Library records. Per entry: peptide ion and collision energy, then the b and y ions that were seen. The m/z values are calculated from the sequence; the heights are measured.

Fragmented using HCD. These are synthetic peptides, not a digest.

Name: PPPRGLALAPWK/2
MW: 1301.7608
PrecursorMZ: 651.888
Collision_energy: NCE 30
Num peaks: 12
147.113 79 y(1)
195.113 8 b(2)
333.192 6 y(2)
430.245 59 y(3)
437.269 23 b(9)^2
485.795 24 b(10)^2
501.282 7 y(4)
603.361 34 y(11)^2
873.531 100 b(9)
1108.663 9 y(10)
1156.663 7 b(11)
1205.715 7 y(11)

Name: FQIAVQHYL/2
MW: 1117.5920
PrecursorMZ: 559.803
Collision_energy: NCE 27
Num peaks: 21
132.102 1 y(1)
276.134 100 b(2)
295.165 4 y(2)
330.179 1 y(5)^2
365.698 1 y(6)^2
389.218 15 b(3)
412.724 3 b(7)^2
422.240 2 y(7)^2
432.224 17 y(3)
460.255 5 b(4)
486.269 3 y(8)^2
494.256 2 b(8)^2
559.324 4 b(5)
560.283 14 y(4)
659.351 14 y(5)
687.382 1 b(6)
730.388 43 y(6)
824.441 2 b(7)
843.472 64 y(7)
971.531 2 y(8)
987.505 1 b(8)

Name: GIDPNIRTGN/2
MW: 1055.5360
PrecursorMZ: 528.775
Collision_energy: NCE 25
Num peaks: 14
133.061 11 y(1)
171.113 29 b(2)
286.140 31 b(3)
386.209 100 y(7)^2
434.238 2 b(8)^2
443.723 71 y(8)^2
447.231 15 y(4)
560.315 5 y(5)
610.320 4 b(6)
674.358 8 y(6)
766.421 4 b(7)
771.411 84 y(7)
867.468 2 b(8)
886.438 58 y(8)

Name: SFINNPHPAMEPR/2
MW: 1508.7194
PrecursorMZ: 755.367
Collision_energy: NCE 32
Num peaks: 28
175.119 7 y(1)
235.108 28 b(2)
272.172 65 y(2)
348.192 8 b(3)
350.676 1 y(6)^2
401.214 3 y(3)
419.205 9 y(7)^2
462.235 5 b(4)
467.732 8 y(8)^2
524.753 1 y(9)^2
532.255 5 y(4)
576.278 7 b(5)
581.775 7 y(10)^2
603.292 5 y(5)
638.317 7 y(11)^2
668.311 1 b(12)^2
673.330 2 b(6)
700.345 100 y(6)
711.851 2 y(12)^2
810.389 7 b(7)
837.404 16 y(7)
934.456 82 y(8)
978.479 2 b(9)
1048.499 14 y(9)
1109.520 2 b(10)
1162.542 22 y(10)
1238.562 6 b(11)
1275.626 4 y(11)

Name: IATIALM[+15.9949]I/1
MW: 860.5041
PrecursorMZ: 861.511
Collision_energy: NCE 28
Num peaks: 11
185.128 13 b(2)
279.137 64 y(2)
286.176 46 b(3)
392.221 61 y(3)
399.260 35 b(4)
463.258 33 y(4)
470.297 100 b(5)
576.343 16 y(5)
583.381 35 b(6)
677.390 14 y(6)
730.417 20 b(7)

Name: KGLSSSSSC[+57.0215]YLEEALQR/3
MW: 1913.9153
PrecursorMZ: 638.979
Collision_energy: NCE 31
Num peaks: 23
175.119 13 y(1)
303.178 18 y(2)
367.688 1 b(8)^2
416.262 21 y(3)
429.738 1 y(7)^2
447.703 2 b(9)^2
473.272 1 b(5)
487.299 36 y(4)
529.235 5 b(10)^2
560.304 3 b(6)
585.777 3 b(11)^2
616.341 61 y(5)
647.336 7 b(7)
650.298 4 b(12)^2
714.819 3 b(13)^2
734.368 9 b(8)
745.384 100 y(6)
858.468 57 y(7)
894.399 41 b(9)
1021.531 14 y(8)
1057.462 54 b(10)
1170.546 9 b(11)
1299.589 1 b(12)

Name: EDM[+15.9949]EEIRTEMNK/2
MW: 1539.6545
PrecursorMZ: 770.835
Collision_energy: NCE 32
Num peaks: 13
147.113 73 y(1)
245.077 31 b(2)
261.156 85 y(2)
392.196 38 y(3)
521.239 9 y(4)
622.286 11 y(5)
648.800 100 y(10)^2
650.197 11 b(5)
706.313 40 y(11)^2
778.388 46 y(6)
891.472 36 y(7)
1280.513 28 b(10)
1394.556 22 b(11)